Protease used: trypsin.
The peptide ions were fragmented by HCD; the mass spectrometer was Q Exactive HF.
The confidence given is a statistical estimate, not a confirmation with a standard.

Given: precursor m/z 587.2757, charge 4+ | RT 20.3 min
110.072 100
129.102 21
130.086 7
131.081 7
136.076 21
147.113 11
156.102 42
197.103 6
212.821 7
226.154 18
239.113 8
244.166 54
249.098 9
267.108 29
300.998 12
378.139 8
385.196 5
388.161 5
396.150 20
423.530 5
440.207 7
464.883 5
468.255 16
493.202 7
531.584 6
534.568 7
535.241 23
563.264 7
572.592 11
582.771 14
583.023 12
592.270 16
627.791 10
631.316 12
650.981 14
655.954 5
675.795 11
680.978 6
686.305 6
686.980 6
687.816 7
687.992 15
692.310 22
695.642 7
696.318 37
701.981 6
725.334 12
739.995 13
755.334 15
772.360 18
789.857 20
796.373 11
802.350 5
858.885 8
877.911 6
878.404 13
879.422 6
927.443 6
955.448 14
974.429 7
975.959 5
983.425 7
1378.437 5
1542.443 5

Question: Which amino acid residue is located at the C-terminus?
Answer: Residue: lysine (K).

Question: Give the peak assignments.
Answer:
mz,ion
147.113,y1 +K
244.166,y2 +P
468.255,y4 +SH
631.316,y5 +Y
563.264,y9++
627.791,y10++ +E
696.318,y11++ +H
796.373,y12++ +K(+72.02)
877.911,y13++ +Y
927.443,y14++ +V
975.959,y15++ +P
650.981,y15+++
267.108,b2 +HE
396.150,b3 +E
493.202,b4 +P
592.270,b5 +V
755.334,b6 +Y
955.448,b7 +K(+72.02)
675.795,b10++ +HEE
725.334,b11++ +V
789.857,b12++ +E
572.592,b13+++ +H
983.425,b15++ +YS
655.954,b15+++
129.102,y1-H2O
130.086,y1-NH3
226.154,y2-H2O
440.207,y7-H2O++
249.098,b2-H2O
378.139,b3-H2O
974.429,b15-H2O++
239.113,a2
582.771,p-H2O++++
583.023,p-NH3++++
388.161,int HYS
110.072,Imm-H
136.076,Imm-Y

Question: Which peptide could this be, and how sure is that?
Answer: HEEPVYK(+72.02)HEEVEHYSHPK
Confidence in the match: 0.90

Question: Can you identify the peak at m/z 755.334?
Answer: m/z 755.334 is labelled b6, which refers to the first 6 residues (HEEPVY), charge 1+.

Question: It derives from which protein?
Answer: Cuticle protein 18.6-like (LOC113218461, A0A6J1TM57, Frankliniella occidentalis), residues 80 to 97.

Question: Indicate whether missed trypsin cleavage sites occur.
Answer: Missed sites: 0.